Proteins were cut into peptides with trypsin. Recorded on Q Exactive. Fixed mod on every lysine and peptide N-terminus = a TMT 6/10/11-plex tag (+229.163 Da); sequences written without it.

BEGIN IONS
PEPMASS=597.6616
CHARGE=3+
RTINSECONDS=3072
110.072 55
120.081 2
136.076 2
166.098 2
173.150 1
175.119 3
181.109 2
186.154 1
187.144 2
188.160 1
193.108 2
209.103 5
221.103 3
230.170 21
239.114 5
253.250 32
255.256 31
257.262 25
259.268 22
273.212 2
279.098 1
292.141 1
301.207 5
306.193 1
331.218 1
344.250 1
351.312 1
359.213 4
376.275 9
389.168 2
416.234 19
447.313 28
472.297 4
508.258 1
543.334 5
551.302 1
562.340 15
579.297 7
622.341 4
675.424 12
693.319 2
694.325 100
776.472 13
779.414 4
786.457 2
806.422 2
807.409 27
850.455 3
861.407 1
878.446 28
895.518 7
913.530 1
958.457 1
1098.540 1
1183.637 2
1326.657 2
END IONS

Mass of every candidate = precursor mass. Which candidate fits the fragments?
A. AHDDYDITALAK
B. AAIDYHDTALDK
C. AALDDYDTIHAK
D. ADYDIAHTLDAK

D

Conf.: almost certain
Peak labels: 694.325 -> b4, 110.072 -> immonium H, 447.313 -> y2, 878.446 -> b6, 807.409 -> b5, 230.170 -> cleaved tag, 416.234 -> b2, 562.340 -> y3, 776.472 -> y5, 675.424 -> y4, 376.275 -> y1, 895.518 -> y6-18, 579.297 -> b3, 209.103 -> int AH, 239.114 -> int HT, 301.207 -> b1, 779.414 -> a5, 850.455 -> a6, 221.103 -> int HT-18, 136.076 -> immonium Y, 273.212 -> a1, 181.109 -> int AH-28, 1326.657 -> b10-18, 551.302 -> a3, 913.530 -> y6, 1098.540 -> b8-18, 508.258 -> b7^2+, 279.098 -> int DY